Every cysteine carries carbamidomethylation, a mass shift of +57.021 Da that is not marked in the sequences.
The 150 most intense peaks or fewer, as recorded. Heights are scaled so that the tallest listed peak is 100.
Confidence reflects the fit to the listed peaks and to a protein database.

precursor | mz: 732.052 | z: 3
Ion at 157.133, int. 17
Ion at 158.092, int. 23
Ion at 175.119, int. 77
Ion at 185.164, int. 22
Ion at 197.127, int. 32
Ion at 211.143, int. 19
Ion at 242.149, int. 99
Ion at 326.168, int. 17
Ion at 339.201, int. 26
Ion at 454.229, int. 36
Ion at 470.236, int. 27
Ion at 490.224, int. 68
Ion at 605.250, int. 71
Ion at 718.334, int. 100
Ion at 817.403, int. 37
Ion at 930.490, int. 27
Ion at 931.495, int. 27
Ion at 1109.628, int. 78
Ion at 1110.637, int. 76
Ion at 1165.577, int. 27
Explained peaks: 175.119: y1 | 490.224: y4 | 605.250: y5 | 718.334: y6 | 817.403: y7 | 930.490: y8 | 470.236: b5 | 1165.577: b11 | 158.092: a2 | 211.143: int. LP | 242.149: int. LQ | 339.201: int. PLQ | 454.229: int. PLQD | 931.495: y8 iso1
First choice: NAGNLPLQDIEVLVLDEADR (confidence 90%)
Mods: none
Molecular formula: C94H156N26O34
Calculated monoisotopic mass: 2193.1277 Da
Explained intensity: 73%
Cleavages seen: 8 of 19
Protein's organism: Pseudomonas aeruginosa
Precursor neutral mass: 2193.134 Da

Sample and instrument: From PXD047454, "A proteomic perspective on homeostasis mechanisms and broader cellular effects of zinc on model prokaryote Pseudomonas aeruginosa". The sample was sourced from Pseudomonas aeruginosa PAO1. Cell pellets lysed in HEPES/SDS, benzonase, DTT/iodoacetamide, magnetic bead (SP3-like) clean-up, trypsin digestion; C18 nanoLC 240-min gradient on Q Exactive, DDA top10 and DIA 24 m/z windows. Experimental condition: material: cells; medium: M9 minimal medium; time: 16 h (mid-log phase). Digestion of the proteins employed trypsin. Note that the instrument was Q Exactive.